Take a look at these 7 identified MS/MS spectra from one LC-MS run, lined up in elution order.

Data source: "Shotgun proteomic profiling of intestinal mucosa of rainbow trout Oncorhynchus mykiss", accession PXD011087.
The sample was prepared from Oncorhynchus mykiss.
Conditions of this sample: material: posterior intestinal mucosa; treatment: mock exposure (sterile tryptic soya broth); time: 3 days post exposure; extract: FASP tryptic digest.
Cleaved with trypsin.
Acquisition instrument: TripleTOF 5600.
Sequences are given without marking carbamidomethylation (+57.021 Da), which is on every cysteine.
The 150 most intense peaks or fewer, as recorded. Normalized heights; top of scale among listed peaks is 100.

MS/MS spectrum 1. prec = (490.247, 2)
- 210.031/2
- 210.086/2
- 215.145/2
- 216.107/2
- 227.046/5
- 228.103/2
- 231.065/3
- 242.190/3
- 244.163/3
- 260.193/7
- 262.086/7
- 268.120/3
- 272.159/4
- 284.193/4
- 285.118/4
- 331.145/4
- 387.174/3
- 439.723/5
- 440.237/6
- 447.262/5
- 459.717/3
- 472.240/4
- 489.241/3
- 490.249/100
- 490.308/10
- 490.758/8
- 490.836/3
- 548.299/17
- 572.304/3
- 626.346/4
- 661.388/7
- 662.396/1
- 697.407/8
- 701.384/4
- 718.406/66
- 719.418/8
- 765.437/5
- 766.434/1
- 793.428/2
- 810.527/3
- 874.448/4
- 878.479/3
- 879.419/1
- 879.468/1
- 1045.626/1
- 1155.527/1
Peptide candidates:
1) TCGLTNSVK [0.99]
Fragment matches: 447.26 (y4); 548.30 (y5); 661.39 (y6); 718.41 (y7); 439.72 (y8(2+)); 262.09 (b2); 701.38 (y7-17); 490.25 (precursor(2+)); 272.16 (internal GLT); 331.15 (internal CGL); 662.40 (y6 13C)

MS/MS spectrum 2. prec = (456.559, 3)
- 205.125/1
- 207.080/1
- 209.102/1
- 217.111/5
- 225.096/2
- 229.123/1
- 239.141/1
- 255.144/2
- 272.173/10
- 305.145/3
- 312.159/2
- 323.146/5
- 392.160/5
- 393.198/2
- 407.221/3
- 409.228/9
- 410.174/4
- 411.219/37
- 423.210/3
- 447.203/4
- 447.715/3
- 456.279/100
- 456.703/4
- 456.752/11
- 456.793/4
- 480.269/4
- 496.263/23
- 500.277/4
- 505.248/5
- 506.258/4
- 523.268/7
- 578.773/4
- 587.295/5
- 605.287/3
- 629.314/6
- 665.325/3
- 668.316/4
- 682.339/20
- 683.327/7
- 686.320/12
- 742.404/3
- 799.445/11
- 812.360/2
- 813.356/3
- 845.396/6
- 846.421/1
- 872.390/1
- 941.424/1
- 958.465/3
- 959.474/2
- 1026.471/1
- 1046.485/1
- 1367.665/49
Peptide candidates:
1) GHQSLYWSHPR [0.99]
Fragment matches: 272.17 (y2); 409.23 (y3); 496.26 (y4); 682.34 (y5); 845.40 (y6); 423.21 (y6(2+)); 587.30 (y9(2+)); 323.15 (b3); 410.17 (b4); 523.27 (b5); 686.32 (b6); 872.39 (b7); 255.14 (y2-17); 665.33 (y5-17); 578.77 (y9-17(2+)); 392.16 (b4-18); 505.25 (b5-18); 668.32 (b6-18); 941.42 (b8-18); 1367.67 (precursor); 225.10 (internal SH)

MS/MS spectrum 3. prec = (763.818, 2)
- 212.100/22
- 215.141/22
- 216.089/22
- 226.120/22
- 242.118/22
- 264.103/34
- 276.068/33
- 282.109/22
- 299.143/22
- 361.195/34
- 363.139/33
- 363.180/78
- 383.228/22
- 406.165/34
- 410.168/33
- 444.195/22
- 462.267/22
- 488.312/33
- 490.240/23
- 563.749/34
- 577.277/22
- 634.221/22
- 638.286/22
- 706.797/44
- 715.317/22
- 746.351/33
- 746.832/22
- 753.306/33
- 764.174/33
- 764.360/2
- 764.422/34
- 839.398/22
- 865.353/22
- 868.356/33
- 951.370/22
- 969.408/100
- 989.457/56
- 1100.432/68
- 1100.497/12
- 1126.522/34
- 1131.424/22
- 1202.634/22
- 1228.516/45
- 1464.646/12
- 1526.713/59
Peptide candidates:
1) NPSGAMTDCMVTDK [0.90]
Fragment matches: 868.36 (y7); 969.41 (y8); 1100.43 (y9); 1228.52 (y11); 706.80 (y13(2+)); 212.10 (b2); 282.11 (b3-17); 410.17 (b5-17); 444.20 (internal PSGAM)

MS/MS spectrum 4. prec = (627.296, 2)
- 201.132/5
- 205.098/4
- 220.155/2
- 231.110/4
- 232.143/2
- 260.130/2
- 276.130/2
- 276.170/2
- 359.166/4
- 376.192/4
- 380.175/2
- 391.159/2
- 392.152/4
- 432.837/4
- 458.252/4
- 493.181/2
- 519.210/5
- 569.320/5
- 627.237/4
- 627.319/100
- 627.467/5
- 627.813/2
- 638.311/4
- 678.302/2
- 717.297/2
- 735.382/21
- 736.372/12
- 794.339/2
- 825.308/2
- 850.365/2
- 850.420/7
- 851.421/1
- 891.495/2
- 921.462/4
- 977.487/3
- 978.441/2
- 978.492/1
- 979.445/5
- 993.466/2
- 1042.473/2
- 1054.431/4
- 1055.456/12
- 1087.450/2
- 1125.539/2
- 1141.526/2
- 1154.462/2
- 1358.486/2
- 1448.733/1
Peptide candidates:
1) AGFGADPFTGTGR [0.90]
Fragment matches: 232.14 (y2); 735.38 (y7); 850.42 (y8); 921.46 (y9); 1125.54 (y11); 276.13 (b3); 519.21 (b6); 851.42 (y8 13C)

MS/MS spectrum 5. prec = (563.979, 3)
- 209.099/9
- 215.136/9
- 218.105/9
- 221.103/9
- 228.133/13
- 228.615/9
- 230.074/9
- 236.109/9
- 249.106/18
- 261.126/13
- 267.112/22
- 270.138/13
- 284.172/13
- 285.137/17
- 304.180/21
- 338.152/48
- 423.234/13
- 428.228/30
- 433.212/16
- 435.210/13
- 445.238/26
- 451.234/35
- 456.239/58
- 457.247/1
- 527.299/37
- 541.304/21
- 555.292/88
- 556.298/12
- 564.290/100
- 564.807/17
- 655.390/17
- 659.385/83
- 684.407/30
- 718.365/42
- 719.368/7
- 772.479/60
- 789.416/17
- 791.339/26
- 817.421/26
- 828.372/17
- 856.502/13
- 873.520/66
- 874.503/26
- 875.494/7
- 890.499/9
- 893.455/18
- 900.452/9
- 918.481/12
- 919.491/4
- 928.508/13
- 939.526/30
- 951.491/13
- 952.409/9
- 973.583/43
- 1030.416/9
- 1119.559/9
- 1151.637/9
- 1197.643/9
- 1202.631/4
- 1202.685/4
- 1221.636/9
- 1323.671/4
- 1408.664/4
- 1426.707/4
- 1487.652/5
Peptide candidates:
1) RGGGQVYVTLNGLLSR [0.90]
Fragment matches: 659.39 (y6); 772.48 (y7); 873.52 (y8); 456.24 (b5); 228.62 (b5(2+)); 555.29 (b6); 718.37 (b7); 817.42 (b8); 918.48 (b9); 1202.63 (b12); 856.50 (y8-17); 900.45 (b9-18); 451.23 (b9-17(2+)); 228.13 (internal QV); 457.25 (b5 13C); 556.30 (b6 13C); 719.37 (b7 13C); 919.49 (b9 13C)

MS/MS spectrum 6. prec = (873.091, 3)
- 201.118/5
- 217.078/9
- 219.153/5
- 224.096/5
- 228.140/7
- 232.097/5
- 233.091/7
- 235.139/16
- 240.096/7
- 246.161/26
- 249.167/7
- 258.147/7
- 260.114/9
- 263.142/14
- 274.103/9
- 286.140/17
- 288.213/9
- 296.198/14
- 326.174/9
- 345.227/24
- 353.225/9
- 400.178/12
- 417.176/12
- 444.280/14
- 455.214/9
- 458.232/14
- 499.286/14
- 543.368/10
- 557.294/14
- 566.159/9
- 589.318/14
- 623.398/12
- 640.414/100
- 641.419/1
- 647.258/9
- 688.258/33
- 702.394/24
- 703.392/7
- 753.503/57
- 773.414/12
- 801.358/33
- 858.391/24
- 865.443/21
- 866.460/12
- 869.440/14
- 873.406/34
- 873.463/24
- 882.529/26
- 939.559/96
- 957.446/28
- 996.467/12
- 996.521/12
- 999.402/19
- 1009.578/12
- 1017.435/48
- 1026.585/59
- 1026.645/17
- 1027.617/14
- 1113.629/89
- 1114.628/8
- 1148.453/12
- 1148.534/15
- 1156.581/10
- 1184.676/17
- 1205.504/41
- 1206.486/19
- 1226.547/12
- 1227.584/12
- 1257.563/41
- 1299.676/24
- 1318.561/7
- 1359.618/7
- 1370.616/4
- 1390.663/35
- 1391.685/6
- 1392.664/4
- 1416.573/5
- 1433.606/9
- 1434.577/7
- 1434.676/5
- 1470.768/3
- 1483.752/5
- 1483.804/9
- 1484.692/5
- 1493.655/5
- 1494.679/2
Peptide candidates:
1) NSFSHDISEMGLDASSGELPVVGIR [0.99]
Fragment matches: 345.23 (y3); 543.37 (y5); 640.41 (y6); 753.50 (y7); 882.53 (y8); 939.56 (y9); 1026.59 (y10); 1113.63 (y11); 1184.68 (y12); 1299.68 (y13); 865.44 (y17(2+)); 688.26 (b6); 801.36 (b7); 1017.44 (b9); 1148.45 (b10); 1205.50 (b11); 1318.56 (b12); 1433.61 (b13); 623.40 (y6-17); 1009.58 (y10-17); 999.40 (b9-18); 1416.57 (b13-17); 274.10 (internal DAS); 286.14 (internal GLD); 296.20 (internal PVV); 641.42 (y6 13C); 1114.63 (y11 13C)

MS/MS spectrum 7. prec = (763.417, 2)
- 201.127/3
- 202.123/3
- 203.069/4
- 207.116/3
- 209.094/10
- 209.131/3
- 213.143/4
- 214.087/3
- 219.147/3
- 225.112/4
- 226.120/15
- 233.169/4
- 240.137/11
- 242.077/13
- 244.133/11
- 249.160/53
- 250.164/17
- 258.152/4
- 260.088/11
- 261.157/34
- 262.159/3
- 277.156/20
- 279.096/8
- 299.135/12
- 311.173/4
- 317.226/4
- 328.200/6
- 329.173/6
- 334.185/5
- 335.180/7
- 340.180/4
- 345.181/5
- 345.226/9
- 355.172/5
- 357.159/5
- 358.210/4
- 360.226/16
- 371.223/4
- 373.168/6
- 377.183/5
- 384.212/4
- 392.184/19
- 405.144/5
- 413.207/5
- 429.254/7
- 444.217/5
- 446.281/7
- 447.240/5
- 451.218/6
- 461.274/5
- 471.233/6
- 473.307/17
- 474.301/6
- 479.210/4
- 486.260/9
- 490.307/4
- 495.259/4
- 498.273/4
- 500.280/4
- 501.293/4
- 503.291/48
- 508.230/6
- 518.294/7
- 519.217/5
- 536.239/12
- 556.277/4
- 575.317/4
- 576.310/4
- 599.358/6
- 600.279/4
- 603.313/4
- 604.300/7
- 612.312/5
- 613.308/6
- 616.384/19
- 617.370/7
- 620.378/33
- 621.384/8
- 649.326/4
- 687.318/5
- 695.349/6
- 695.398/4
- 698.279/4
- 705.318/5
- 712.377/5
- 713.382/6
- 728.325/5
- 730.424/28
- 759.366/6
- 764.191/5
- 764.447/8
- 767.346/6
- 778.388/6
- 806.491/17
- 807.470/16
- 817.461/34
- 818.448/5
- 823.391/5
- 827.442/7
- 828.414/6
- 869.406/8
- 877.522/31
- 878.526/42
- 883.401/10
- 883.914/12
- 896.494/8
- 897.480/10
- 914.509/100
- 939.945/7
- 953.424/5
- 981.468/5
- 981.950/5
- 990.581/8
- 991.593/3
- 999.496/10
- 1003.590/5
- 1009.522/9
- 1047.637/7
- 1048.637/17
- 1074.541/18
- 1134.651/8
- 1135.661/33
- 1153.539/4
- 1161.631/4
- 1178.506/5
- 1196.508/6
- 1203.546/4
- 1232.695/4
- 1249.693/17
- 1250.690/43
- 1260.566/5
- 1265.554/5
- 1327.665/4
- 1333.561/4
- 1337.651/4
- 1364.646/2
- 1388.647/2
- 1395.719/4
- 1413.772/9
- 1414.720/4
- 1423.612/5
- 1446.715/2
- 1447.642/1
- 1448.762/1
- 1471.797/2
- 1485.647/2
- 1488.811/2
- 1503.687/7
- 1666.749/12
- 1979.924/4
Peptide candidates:
1) LYDSGIASVFLVNK [0.99]
Fragment matches: 261.16 (y2); 360.23 (y3); 473.31 (y4); 620.38 (y5); 806.49 (y7); 877.52 (y8); 1047.64 (y10); 1134.65 (y11); 1249.69 (y12); 277.16 (b2); 392.18 (b3); 479.21 (b4); 536.24 (b5); 649.33 (b6); 244.13 (y2-17); 1395.72 (y13-17); 249.16 (a2); 451.22 (a4); 242.08 (internal DSG-18); 260.09 (internal DSG); 250.16 (a2 13C); 262.16 (y2 13C); 621.38 (y5 13C)